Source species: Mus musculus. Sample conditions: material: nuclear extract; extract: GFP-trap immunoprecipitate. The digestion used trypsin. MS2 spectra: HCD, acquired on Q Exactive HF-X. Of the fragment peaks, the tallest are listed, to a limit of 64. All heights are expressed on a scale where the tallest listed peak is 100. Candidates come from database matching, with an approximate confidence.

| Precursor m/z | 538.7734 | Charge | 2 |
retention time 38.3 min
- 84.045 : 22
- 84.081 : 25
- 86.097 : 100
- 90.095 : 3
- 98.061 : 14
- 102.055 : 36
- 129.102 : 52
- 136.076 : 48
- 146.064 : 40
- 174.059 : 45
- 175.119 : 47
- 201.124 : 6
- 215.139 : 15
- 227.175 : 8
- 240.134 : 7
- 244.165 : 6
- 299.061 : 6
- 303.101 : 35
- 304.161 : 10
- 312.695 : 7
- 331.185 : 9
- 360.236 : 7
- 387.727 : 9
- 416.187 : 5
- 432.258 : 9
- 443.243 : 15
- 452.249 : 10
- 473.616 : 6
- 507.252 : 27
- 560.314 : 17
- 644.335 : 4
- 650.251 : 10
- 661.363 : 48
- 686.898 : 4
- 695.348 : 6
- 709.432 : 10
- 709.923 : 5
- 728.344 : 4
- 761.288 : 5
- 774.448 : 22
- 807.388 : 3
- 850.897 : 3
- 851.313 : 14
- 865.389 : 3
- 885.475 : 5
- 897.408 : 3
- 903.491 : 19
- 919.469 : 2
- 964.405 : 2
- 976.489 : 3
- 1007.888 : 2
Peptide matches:
1) [+42.0106]-MELTQKER, probability 99%
Modifications: acetylation on the N-terminus
Chemical formula: C44H77N13O16S
Monoisotopic mass: 1075.5332 Da
Explained intensity: 66%
Bonds covered: 7 of 7
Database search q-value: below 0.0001
Taxon: Mus musculus
Order not fixed by the main ion series: none
Fragment assignments: Imm-E-H2O 84.045 | Imm-K-NH3 84.081 | Imm-L/I 86.097 | Imm-E 102.055 | a1 146.064 | b1 174.059 | y1 175.119 | int(LT) 215.139 | b2 303.101 | y2 304.161 | y5^2+ 331.185 | y6^2+ 387.727 | b3 416.187 | y3 432.258 | y7-H2O^2+ 443.243 | y7^2+ 452.249 | y4 560.314 | y5-NH3 644.335 | y5 661.363 | y6 774.448 | y7-H2O 885.475 | y7 903.491